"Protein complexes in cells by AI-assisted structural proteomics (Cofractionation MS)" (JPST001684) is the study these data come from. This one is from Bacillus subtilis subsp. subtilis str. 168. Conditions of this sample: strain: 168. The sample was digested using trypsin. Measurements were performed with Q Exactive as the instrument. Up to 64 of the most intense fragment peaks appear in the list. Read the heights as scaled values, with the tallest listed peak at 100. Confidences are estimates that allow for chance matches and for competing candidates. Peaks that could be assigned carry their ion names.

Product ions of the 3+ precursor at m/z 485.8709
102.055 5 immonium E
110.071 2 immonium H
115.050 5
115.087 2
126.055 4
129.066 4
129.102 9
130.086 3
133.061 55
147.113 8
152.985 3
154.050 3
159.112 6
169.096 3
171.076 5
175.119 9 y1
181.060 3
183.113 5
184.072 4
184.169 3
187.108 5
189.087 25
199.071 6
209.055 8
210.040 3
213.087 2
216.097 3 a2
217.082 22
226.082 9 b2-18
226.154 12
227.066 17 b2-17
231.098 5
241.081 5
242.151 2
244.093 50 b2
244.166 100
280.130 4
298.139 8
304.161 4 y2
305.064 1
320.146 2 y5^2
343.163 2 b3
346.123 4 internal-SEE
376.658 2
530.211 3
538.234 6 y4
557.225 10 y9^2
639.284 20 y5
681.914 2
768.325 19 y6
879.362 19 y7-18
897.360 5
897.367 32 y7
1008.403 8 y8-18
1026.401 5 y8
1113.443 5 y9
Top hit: DQVSEEETN[-17.0265]HER - 0.75